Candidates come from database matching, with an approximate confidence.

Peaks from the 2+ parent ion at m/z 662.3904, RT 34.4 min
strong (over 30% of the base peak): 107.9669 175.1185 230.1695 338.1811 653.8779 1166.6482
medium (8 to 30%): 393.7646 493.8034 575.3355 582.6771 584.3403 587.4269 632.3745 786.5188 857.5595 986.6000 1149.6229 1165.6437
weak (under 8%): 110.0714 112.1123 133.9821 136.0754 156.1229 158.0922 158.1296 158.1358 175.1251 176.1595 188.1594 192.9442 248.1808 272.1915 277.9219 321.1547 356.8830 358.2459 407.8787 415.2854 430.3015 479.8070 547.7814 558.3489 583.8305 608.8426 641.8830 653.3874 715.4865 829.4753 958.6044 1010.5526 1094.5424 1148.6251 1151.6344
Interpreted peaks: y1 = 175.1185 | y2 = 338.1811 | b1 = 587.4269 | b2 = 715.4865 | b3 = 786.5188 | b4 = 857.5595 | b5 = 986.6000 | b5++ = 493.8034 | b6++ = 575.3355 | y1-NH3 = 158.0922 | y2-NH3 = 321.1547 | a5 = 958.6044 | parent-H2O++ = 653.3874 | parent-NH3++ = 653.8779 | immonium Y = 136.0754 | intact tag = 230.1695
Proposed sequence: [TMT6plex]-K[TMT6plex]QAAEYR - 0.98
PTMs: a TMT 6/10/11-plex tag on the N-terminus and a TMT 6/10/11-plex tag on K1
Formula: C53[13C]8H100N14[15N]2O16
Precursor error: -3.8 ppm
Matched intensity: 47%
Bond coverage: 6 of 6
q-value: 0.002
Taxon: Mus musculus
Observed mass: 1322.766 Da
Order not fixed by the main ion series: none

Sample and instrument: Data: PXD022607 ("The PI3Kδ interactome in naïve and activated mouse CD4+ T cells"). Source organism: Mus musculus. Experimental condition: material: CD4+ T cell blasts; extract: streptavidin affinity purification; mixed: p110δ-AviTag vs control pull-down, unstimulated vs TCR-stimulated. Protease for the digest: trypsin. Mass spectrometer Q Exactive Plus, fragmentation HCD.